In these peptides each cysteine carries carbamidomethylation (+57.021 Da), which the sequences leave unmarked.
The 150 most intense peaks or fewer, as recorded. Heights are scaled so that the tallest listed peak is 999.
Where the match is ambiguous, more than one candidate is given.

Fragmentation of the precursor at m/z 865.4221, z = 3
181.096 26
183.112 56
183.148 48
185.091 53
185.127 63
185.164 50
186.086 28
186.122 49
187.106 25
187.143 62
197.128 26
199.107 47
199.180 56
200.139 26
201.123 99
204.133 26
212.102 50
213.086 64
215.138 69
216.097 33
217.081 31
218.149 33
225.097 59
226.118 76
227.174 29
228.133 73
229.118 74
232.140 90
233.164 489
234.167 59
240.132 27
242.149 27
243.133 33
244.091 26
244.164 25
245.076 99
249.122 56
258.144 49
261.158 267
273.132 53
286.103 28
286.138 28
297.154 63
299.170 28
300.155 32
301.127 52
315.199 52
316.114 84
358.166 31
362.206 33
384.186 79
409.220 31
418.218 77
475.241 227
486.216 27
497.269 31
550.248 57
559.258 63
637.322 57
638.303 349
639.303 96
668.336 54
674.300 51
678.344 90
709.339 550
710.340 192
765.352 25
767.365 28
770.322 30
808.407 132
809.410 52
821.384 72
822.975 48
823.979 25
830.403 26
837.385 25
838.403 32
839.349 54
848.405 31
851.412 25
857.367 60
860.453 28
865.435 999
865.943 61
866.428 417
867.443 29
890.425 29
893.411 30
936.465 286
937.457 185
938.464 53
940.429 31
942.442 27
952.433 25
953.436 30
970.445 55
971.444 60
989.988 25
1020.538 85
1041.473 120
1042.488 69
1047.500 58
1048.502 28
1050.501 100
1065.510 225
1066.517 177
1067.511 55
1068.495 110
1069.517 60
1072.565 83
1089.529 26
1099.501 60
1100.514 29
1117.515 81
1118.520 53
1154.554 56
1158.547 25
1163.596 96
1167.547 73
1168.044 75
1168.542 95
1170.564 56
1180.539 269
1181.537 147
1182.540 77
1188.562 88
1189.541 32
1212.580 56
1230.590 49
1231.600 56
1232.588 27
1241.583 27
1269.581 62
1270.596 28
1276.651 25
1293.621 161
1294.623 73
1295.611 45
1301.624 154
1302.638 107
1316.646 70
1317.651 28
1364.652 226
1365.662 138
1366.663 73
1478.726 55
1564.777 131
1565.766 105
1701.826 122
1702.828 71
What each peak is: y2 +GR (232.140), y3 +W (418.218), y4 +G (475.241), y5 +Y (638.303), y6 +A (709.339), y7 +V (808.407), y9 +AG (936.465), y10 +E (1065.510), y11 +D (1180.539), y12 +I (1293.621), y13 +A (1364.652), y15 +SI (1564.777), y16 +H (1701.826), y16++ (851.412), y22++ (1167.547), b2 +IF (261.158), b3 +T (362.206), b8 (893.411), b10 +HS (1117.515), b10++ (559.258), b11 +I (1230.590), b12 +A (1301.624), y8-NH3 (848.405), y10-H2O (1047.500), y22-H2O++ (1158.547), b10-H2O (1099.501), b10-H2O++ (550.248), b11-H2O (1212.580), b15-NH3++ (821.384), a2 (233.164), internal-SI-H2O (183.112), internal-IA (185.127), internal-NA (186.086), internal-SI (201.123), internal-DE-CO (217.081), internal-HS (225.097), internal-AGV (228.133), internal-ID (229.118), internal-DE (245.076), internal-FT (249.122), internal-AGVA (299.170), internal-AID (300.155), internal-GWG (301.127), internal-DEA (316.114), internal-HSIA (409.220), a2 isotope (234.167), y5 isotope (639.303), y6 isotope (710.340), y7 isotope (809.410), y10-H2O isotope (1048.502), y10 isotope (1066.517), y10 2nd isotope (1067.511), b10-H2O isotope (1100.514), b10 isotope (1118.520), y22++ isotope (1168.044), y22++ 2nd isotope (1168.542), y11 isotope (1181.537), y11 2nd isotope (1182.540), b11 isotope (1231.600), y12 isotope (1294.623), b12 isotope (1302.638), y13 isotope (1365.662), y13 2nd isotope (1366.663), y16 isotope (1702.828)
Rank 1: IFTSCNAVHSIAIDEAGVAYGWGR (confidence 0.99)
Modified residues: only the fixed ones
Error: +2.4 ppm
Intensity explained: 56%
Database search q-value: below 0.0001
From protein: Regulator of chromosome condensation (PHATRDRAFT_50520, B7GED0)
Protein positions: 262-285
Organism: Phaeodactylum tricornutum
Neutral mass: 2593.244 Da
Stretches of unproven order: I1-F2, S4-V8, A16-G17, G23-R24

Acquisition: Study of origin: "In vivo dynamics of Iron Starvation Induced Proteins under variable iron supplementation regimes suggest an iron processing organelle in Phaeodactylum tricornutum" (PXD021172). The sample was prepared from Phaeodactylum tricornutum. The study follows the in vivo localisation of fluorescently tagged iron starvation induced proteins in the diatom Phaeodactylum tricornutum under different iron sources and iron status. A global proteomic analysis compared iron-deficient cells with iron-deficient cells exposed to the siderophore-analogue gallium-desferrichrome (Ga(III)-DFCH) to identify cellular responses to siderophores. Sample conditions: material: cells. Proteins were subjected to digestion with trypsin. Spectrometer: Q Exactive Plus.